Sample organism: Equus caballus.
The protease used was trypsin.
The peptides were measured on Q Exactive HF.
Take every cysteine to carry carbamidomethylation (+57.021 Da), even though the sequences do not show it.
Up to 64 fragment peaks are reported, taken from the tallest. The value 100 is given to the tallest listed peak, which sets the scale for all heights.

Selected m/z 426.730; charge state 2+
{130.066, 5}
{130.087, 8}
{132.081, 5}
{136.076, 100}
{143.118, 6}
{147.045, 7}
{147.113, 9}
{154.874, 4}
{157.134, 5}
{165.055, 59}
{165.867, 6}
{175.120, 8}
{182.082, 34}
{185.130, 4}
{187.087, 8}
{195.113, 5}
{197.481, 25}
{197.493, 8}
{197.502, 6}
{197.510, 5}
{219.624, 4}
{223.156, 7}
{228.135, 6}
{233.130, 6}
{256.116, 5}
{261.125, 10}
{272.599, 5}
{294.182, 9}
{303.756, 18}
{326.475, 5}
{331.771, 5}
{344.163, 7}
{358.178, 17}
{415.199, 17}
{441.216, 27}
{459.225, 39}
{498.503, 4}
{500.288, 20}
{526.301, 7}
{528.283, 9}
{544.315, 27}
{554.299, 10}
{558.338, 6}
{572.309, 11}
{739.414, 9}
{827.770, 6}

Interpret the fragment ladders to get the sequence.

A neutral mass of 851.445 Da follows from the precursor at m/z 426.730 with charge 2+.

Reading from the N-terminal end, the b series starts at a proton (1.007):
b2 195.113: +194.106 = possibly P + P
b3 358.178: +163.065 = Y
b4 459.225: +101.047 = T
b5 572.309: +113.084 = L/I
Whole peptide (MH+, less water) minus the last b ion: 262.13 = maybe V + Y; order not shown

Sequence with mass gaps: (194.106 Da)YTL(262.13 Da). Each L may be isoleucine.

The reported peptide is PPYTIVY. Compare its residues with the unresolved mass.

PP accounts for the 194.106 gap (calc. 194.106).
VY accounts for the 262.13 gap (calc. 262.132).
Whole peptide: calculated 851.443 Da, measured 851.445.

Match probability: 0.95
Marked peaks: 182.082: y1, 195.113: b2, 358.178: b3, 459.225: b4, 572.309: b5, 441.216: b4-H2O, 554.299: b5-H2O, 544.315: a5, 136.076: imm(Y)